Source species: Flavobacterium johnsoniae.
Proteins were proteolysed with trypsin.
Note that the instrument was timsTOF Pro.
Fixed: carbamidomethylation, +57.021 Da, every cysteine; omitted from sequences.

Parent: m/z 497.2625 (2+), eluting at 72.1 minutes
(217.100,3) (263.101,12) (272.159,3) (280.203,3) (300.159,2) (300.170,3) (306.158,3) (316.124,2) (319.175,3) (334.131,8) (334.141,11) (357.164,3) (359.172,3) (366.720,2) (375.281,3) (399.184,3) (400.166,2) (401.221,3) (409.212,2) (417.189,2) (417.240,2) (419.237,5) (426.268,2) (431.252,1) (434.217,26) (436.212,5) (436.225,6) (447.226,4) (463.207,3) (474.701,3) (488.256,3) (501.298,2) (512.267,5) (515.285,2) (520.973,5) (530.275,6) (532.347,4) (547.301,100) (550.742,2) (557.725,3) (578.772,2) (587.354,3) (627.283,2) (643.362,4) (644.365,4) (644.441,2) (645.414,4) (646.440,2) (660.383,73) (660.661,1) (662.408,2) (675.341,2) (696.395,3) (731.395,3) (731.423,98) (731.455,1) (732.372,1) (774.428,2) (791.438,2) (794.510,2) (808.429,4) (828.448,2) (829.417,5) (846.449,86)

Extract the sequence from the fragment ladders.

The precursor's neutral mass is 992.510 Da, given m/z 497.2625 and charge 2+.

Reading the y ions from the C-terminus, with water plus a proton (19.018) as the start:
y2 306.158: +287.140 = possibly M + R, or T + W (order not shown)
y3 434.217: +128.059 = Q
y4 547.301: +113.084 = L/I
y5 660.383: +113.082 = L/I
y6 731.423: +71.040 = A
y7 846.449: +115.026 = D
MH+ minus the last y ion: 147.07 = F

b series | from N-terminus | start H+ (1.007):
b2 263.101: +262.094 = possibly D + F, or M + M (order not shown)
b3 334.141: +71.040 = A
b4 447.226: +113.085 = L/I

These steps get as far as FDALLQ<287.140>, leaving the gaps open. L stands for leucine or isoleucine, which have the same mass.

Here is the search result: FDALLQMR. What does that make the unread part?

287.140 = MR (calculated 287.142)
The whole peptide comes to 992.511 Da, against 992.510 measured.

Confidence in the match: 99%
Peak assignments:
| m/z | ion |
|---|---|
| 306.158 | y2 |
| 434.217 | y3 |
| 547.301 | y4 |
| 660.383 | y5 |
| 731.423 | y6 |
| 846.449 | y7 |
| 263.101 | b2 |
| 334.141 | b3 |
| 447.226 | b4 |
| 417.189 | y3-17 |
| 530.275 | y4-17 |
| 643.362 | y5-17 |
| 828.448 | y7-18 |
| 829.417 | y7-17 |
| 316.124 | b3-18 |
| 488.256 | prec-18(2+) |
| 426.268 | int. ALLQ |